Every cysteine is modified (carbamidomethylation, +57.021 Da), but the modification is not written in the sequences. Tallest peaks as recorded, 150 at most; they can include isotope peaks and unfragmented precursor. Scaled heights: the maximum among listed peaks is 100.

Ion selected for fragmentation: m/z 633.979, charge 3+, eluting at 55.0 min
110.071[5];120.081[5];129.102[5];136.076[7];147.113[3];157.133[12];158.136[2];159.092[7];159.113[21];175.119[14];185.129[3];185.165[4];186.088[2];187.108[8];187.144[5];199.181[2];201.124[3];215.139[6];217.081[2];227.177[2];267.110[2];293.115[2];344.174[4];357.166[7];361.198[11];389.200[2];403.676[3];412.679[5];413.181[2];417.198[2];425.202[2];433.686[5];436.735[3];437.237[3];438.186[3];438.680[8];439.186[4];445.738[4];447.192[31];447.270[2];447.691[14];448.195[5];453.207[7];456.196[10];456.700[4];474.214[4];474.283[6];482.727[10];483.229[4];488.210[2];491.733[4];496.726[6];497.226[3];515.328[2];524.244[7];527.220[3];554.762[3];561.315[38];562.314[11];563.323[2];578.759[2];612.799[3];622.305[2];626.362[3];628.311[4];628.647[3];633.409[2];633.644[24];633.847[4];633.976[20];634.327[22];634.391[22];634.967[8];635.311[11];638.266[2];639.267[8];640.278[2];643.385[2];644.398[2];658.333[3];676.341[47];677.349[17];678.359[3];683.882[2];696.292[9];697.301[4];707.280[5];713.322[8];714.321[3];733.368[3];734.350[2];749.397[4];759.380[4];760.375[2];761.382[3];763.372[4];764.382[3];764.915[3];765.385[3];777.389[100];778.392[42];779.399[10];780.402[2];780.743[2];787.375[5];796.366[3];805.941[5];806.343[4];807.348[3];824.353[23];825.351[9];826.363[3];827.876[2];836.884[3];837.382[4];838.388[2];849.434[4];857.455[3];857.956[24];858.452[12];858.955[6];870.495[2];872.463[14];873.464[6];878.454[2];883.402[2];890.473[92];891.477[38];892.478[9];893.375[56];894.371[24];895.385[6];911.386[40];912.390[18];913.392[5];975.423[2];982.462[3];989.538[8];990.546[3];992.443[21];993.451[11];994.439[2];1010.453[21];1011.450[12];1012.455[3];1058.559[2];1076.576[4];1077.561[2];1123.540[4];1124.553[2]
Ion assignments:
175.119 y1 +R
361.198 y2 +W
474.283 y3 +L
561.315 y4 +S
676.341 y5 +D
777.389 y6 +T
389.200 y6++
890.473 y7 +L
445.738 y7++
989.538 y8 +V
1076.576 y9 +S
187.108 b2 +SV
453.207 b4 +EH
524.244 b5 +A
639.267 b6 +D
696.292 b7 +G
824.353 b8 +Q
412.679 b8++
911.386 b9 +S
456.196 b9++
1010.453 b10 +V
1123.540 b11 +L
612.799 b12++ +T
344.174 y2-NH3
658.333 y5-H2O
759.380 y6-H2O
872.463 y7-H2O
436.735 y7-H2O++
1058.559 y9-H2O
806.343 b8-H2O
403.676 b8-H2O++
893.375 b9-H2O
447.192 b9-H2O++
992.443 b10-H2O
496.726 b10-H2O++
159.113 a2
982.462 a10
633.976 p+++
186.088 int. GQ
187.144 int. LT-CO
201.124 int. SL
215.139 int. LT
217.081 int. TD
267.110 int. EH
417.198 int. LTDS
110.071 imm. H
159.092 imm. W
413.181 b8++ isotope
437.237 y7-H2O++ isotope
447.691 b9-H2O++ isotope
448.195 b9-H2O++ 2nd isotope
456.700 b9++ isotope
497.226 b10-H2O++ isotope
562.314 y4 isotope
677.349 y5 isotope
697.301 b7 isotope
778.392 y6 isotope
779.399 y6 2nd isotope
780.402 y6 3rd isotope
807.348 b8-H2O isotope
825.351 b8 isotope
873.464 y7-H2O isotope
891.477 y7 isotope
892.478 y7 2nd isotope
894.371 b9-H2O isotope
912.390 b9 isotope
913.392 b9 2nd isotope
990.546 y8 isotope
993.451 b10-H2O isotope
1011.450 b10 isotope
1012.455 b10 2nd isotope
Ranked matches:
* SVEHADGQSVLTDSLWR | 0.99
Elemental formula: C81H126N24O29; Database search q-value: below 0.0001; Observed mass: 1898.915 Da

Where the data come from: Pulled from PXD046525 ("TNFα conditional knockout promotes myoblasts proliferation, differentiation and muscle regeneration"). Sample from Mus musculus. Sample details: material: primary myoblasts; genotype: floxed control (Tnf flox); time: 2 days differentiation; extract: cytoplasmic protein fraction. Proteolysis: trypsin. Which instrument and fragmentation? Orbitrap Exploris 480 and HCD.